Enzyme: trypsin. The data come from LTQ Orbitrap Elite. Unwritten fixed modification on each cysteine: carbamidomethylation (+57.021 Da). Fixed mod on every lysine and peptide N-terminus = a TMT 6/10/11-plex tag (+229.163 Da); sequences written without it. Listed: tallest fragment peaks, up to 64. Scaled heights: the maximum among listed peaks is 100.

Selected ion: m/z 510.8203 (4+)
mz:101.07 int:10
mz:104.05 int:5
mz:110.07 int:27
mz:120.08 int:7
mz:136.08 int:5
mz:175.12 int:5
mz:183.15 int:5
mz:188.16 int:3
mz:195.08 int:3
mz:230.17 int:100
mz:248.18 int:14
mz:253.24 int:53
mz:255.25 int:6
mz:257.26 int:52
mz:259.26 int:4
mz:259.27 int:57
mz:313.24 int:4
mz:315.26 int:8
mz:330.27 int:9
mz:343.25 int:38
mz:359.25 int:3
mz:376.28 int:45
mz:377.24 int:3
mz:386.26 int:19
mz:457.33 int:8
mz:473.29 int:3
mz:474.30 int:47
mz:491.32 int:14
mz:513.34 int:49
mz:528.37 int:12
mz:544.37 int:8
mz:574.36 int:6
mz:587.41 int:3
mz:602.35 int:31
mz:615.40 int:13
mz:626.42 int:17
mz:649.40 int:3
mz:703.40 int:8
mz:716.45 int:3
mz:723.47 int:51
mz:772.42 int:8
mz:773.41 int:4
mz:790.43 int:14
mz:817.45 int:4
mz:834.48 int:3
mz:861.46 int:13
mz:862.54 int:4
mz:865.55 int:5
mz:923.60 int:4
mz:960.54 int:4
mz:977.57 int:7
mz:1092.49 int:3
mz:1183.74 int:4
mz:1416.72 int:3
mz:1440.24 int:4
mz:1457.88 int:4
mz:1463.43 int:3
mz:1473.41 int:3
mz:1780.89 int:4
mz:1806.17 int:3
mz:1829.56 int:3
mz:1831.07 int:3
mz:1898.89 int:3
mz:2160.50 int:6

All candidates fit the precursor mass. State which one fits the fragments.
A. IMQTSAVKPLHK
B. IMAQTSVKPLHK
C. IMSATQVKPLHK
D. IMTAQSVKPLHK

A: IMQTSAVKPLHK. The b and y ion matches total 11 for A, 8 for B, 8 for C and 8 for D.

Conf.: 99%
Annotated peaks: y1 = 376.28, y2 = 513.34, y3 = 626.42, y4 = 723.47, b1 = 343.25, b2 = 474.30, b3 = 602.35, b4 = 703.40, b5 = 790.43, b6 = 861.46, b7 = 960.54, y1-17 = 359.25, b5-18 = 772.42, b5-17 = 773.41, a1 = 315.26, a3 = 574.36, int(VK) = 457.33, int(AVK) = 528.37, int(SAVK) = 615.40, immonium Q = 101.07, immonium M = 104.05, immonium H = 110.07, tag ion = 230.17